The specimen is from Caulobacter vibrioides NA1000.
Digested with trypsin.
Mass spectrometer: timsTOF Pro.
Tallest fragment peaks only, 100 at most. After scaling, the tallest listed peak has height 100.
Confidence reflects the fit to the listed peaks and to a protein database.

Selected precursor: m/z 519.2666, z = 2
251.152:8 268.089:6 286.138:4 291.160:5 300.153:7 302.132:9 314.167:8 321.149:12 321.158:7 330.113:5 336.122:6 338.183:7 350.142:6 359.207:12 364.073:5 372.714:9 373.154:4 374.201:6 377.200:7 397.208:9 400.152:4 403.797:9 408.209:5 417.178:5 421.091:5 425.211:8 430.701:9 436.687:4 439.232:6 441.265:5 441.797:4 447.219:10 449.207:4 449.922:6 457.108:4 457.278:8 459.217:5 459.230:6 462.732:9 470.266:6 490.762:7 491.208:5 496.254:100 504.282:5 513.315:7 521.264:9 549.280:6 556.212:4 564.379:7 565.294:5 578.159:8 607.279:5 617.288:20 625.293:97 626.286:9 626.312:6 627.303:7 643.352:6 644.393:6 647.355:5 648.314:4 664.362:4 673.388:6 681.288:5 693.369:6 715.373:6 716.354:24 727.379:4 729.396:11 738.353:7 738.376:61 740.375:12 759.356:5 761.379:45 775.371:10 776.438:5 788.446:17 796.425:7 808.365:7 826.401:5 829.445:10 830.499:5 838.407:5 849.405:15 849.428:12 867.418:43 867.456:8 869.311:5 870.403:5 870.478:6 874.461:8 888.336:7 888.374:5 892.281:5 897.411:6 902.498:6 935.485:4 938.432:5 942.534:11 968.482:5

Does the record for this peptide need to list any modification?
No, none to report.

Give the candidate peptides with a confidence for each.
GIELEASYR
P(correct): 99%

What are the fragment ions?
m/z 496.254: y4
m/z 625.293: y5
m/z 738.376: y6
m/z 867.418: y7
m/z 849.405: y7-H2O
m/z 425.211: y3
m/z 300.153: b3
m/z 490.762: y8(2+)
m/z 321.158: y2-NH3
m/z 338.183: y2
m/z 607.279: y5-H2O

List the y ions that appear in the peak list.
y2, y3, y4, y5, y6, y7 and y8.

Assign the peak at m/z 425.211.
The signal at m/z 425.211 corresponds to y3, namely the last 3 residues (SYR), charge 1+.